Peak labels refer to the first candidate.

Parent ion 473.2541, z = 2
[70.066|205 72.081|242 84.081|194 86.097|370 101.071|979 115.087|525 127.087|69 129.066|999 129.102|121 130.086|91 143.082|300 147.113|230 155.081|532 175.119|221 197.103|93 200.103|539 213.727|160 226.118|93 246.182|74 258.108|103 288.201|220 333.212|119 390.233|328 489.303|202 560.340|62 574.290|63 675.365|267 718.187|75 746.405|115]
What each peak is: 147.113 -> y1, 246.182 -> y2, 333.212 -> y3, 390.233 -> y4, 489.303 -> y5, 560.340 -> y6, 675.365 -> y7, 746.405 -> y8, 129.066 -> b2, 200.103 -> b3, 129.102 -> y1-H2O, 130.086 -> y1-NH3, 101.071 -> a2, 115.087 -> AA-CO internal, 143.082 -> AA internal, 258.108 -> AAD internal, 72.081 -> imm(V), 84.081 -> imm(K-NH3)
Shortlist:
1. GAAADAVGSVK (99%)
Mods: none
Error: +1.0 ppm
Bonds covered: 9 of 10
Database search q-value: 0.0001
Precursor neutral mass: 944.494 Da

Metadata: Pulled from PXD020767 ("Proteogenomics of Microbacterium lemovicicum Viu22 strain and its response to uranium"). Sample species: Microbacterium sp. LEw-1055. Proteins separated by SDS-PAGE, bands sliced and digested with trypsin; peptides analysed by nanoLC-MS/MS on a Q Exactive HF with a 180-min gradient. The sample: strain: Viu22. Proteolytic enzyme: trypsin. The experiment used Q Exactive HF as its mass spectrometer.